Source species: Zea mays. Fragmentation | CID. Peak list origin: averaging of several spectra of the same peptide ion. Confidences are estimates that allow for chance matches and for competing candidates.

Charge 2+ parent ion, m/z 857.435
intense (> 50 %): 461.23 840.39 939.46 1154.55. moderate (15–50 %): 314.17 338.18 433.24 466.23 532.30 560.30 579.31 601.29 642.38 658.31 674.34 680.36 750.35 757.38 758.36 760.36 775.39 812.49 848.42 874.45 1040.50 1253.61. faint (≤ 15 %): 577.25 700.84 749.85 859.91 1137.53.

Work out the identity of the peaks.
338.18 [y2 +YR], 466.23 [y3 +Q], 579.31 [y4 +L], 680.36 [y5 +T], 840.39 [y6 +C(cam)], 939.46 [y7 +V], 1040.50 [y8 +T], 1154.55 [y9 +N], 1253.61 [y10 +V], 700.84 [y11²⁺ +F], 758.36 [y12²⁺ +D], 314.17 [b3 +VVD], 461.23 [b4 +F], 560.30 [b5 +V], 674.34 [b6 +N], 775.39 [b7 +T], 874.45 [b8 +V], 1137.53 [y9-NH3], 749.85 [y12-NH3²⁺], 757.38 [b7-H2O], 433.24 [a4], 532.30 [a5], 848.42 [p-H2O²⁺], 750.35 [y12-NH3²⁺ 13C]

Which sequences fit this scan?
VVDFVNTVC(cam)TLQYR [high]

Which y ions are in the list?
y2, y3, y4, y5, y6, y7, y8, y9, y10, y11 and y12.

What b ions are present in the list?
b3, b4, b5, b6, b7 and b8.

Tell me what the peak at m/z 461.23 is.
Assignment for m/z 461.23: b4, i.e. the first 4 residues (VVDF), charge 1+.